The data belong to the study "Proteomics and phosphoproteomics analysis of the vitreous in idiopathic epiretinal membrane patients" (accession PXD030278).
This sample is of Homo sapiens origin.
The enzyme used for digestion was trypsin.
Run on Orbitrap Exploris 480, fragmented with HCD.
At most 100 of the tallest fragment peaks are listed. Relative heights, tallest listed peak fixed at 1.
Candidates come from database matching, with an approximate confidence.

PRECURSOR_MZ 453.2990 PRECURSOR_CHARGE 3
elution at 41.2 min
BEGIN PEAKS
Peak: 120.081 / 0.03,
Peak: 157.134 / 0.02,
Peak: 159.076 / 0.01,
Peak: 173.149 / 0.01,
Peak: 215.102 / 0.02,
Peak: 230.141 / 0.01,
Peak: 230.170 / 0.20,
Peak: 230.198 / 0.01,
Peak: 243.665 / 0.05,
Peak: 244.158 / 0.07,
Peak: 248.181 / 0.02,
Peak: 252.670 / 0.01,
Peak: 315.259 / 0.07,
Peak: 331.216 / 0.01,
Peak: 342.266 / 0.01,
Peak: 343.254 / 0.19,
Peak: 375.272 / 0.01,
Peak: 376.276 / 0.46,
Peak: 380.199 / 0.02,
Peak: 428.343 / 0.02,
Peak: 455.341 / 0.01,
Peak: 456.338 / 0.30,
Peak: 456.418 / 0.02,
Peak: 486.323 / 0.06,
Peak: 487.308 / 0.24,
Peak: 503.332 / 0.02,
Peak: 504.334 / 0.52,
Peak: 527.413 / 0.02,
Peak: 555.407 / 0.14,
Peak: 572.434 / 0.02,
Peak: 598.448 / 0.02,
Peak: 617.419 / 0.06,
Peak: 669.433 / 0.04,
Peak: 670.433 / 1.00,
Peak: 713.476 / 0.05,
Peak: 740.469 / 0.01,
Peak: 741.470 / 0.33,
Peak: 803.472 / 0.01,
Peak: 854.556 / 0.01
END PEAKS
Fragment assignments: 376.276 y1 +K(+229.16), 504.334 y2 +Q, 252.670 y2 2+, 617.419 y3 +L, 343.254 b1 +(+229.16)-I, 456.338 b2 +L, 555.407 b3 +V, 670.433 b4 +D, 741.470 b5 +A, 854.556 b6 +L, 486.323 y2-H2O, 487.308 y2-NH3, 244.158 y2-NH3 2+, 315.259 a1, 428.343 a2, 527.413 a3, 713.476 a5, 215.102 VD internal, 230.170 whole tag
Ranked matches: {"(+229.16)-ILVDALQK(+229.16)": "99%"}
PTMs: a TMT 6/10/11-plex tag on the N-terminus and a TMT 6/10/11-plex tag on K8
Calculated monoisotopic mass: 1356.8746 Da
Precursor mass error: +0.4 ppm
Share of listed intensity explained: 91%
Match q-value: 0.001
From protein: Renin receptor (ATP6AP2, O75787)
Location: 239-246
Organism: Homo sapiens
Measured neutral mass: 1356.875 Da